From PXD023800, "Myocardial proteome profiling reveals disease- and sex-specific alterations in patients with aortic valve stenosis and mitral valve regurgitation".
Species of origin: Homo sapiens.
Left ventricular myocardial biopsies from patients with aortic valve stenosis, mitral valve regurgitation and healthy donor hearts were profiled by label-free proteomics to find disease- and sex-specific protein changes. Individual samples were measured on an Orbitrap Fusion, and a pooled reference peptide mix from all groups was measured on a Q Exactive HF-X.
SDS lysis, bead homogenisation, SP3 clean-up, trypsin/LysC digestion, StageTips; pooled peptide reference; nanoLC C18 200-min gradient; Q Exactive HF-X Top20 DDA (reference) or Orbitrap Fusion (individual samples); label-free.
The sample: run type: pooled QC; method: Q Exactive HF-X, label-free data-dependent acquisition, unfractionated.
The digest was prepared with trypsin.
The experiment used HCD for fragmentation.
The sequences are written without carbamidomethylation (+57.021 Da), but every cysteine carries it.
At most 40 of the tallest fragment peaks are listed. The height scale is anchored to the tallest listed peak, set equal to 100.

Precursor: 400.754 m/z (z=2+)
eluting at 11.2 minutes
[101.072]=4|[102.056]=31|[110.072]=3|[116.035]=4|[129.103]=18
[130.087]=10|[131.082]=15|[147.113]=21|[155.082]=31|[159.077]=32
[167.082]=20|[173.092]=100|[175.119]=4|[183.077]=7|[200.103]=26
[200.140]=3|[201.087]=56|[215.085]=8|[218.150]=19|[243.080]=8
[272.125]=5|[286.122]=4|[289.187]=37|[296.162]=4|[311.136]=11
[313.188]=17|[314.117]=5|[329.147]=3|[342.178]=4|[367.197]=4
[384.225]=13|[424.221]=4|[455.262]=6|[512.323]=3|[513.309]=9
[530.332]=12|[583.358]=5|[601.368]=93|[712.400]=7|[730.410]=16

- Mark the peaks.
  147.113: y1 +K
218.150: y2 +A
530.332: y5 +KSP
601.368: y6 +A
200.140: b2 +KA
583.358: b6
129.103: y1-H2O
130.087: y1-NH3
384.225: y4-H2O
512.323: y5-H2O
513.309: y5-NH3
313.188: KSP internal

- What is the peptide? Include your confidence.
  KAAKSPAK, 85%

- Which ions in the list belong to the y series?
  y1, y2, y5 and y6.

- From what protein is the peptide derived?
  Histone H1.3 (H1-3, P16402), residues 185 to 192.